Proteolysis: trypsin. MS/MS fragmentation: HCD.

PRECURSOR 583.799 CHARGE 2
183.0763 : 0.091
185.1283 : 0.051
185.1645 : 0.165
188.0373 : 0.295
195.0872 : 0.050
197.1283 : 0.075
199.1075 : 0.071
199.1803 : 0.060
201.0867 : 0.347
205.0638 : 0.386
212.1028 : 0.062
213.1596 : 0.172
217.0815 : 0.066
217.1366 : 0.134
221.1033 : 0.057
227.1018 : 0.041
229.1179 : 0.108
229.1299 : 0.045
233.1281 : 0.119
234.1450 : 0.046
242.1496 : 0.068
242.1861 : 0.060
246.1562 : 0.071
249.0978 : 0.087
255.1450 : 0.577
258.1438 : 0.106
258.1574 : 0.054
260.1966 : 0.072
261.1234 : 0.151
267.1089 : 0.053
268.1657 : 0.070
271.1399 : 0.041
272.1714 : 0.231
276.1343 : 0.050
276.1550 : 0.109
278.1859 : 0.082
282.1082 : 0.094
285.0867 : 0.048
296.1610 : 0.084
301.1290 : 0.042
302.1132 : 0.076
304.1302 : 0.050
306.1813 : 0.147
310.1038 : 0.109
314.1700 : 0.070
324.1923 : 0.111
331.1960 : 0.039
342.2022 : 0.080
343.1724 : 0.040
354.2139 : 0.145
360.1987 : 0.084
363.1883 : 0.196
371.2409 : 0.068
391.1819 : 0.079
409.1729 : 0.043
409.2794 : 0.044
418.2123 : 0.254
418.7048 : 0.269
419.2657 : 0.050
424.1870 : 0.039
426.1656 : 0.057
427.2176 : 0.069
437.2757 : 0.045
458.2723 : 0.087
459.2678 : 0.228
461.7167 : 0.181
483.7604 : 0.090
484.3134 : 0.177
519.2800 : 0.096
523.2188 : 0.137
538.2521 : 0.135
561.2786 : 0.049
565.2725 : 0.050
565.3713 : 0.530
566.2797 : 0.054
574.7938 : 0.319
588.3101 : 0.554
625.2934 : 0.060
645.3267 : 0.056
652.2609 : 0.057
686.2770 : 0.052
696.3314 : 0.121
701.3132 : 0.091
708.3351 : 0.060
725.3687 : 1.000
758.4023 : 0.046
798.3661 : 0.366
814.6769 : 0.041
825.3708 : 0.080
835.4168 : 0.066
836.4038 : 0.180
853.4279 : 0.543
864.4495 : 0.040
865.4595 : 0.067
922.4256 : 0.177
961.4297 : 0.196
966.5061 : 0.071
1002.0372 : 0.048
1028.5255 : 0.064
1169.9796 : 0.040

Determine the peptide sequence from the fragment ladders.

Neutral precursor mass: 1165.583 Da, from m/z 583.799 at charge 2+.

y ions in order from the C-terminus, measured from water plus a proton (19.018):
y2 246.1562: +227.1384 = a gap consistent with A + R, or L/I + N, or Q + V
y3 360.1987: +114.0425 = N
y4 459.2678: +99.0691 = V
y5 588.3101: +129.0423 = E
y6 725.3687: +137.0586 = H
y7 853.4279: +128.0592 = Q
y8 966.5061: +113.0782 = L/I
Remaining mass between the last y ion and MH+: 200.08 = a gap consistent with A + E

b ions in order from the N-terminus, measured from a proton (1.007):
b2 201.0867: +200.0794 = a gap consistent with A + E, or C + P
b3 314.1700: +113.0833 = L/I
b 708.3351: +394.1651 = a stretch that the mass alone does not identify

Partial sequence: [200.0794]LQHEVN[227.1384]. I and L are not distinguished.

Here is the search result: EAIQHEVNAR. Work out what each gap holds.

- EA: calculated 200.080, observed 200.0794
- AR: calculated 227.138, observed 227.1384
Calculated mass 1165.584 Da; observed 1165.583 Da.

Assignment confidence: secure, 99%
Peaks accounted for: 246.1562 = y(2) +AR, 360.1987 = y(3) +N, 459.2678 = y(4) +V, 588.3101 = y(5) +E, 725.3687 = y(6) +H, 363.1883 = y(6)++, 853.4279 = y(7) +Q, 427.2176 = y(7)++, 966.5061 = y(8) +I, 483.7604 = y(8)++, 519.2800 = y(9)++ +A, 201.0867 = b(2) +EA, 314.1700 = b(3) +I, 708.3351 = b(6) +QHE, 229.1299 = y(2)-NH3, 343.1724 = y(3)-NH3, 835.4168 = y(7)-H2O, 836.4038 = y(7)-NH3, 418.2123 = y(7)-H2O++, 418.7048 = y(7)-NH3++, 183.0763 = b(2)-H2O, 296.1610 = b(3)-H2O, 561.2786 = b(5)-H2O, 574.7938 = p-H2O++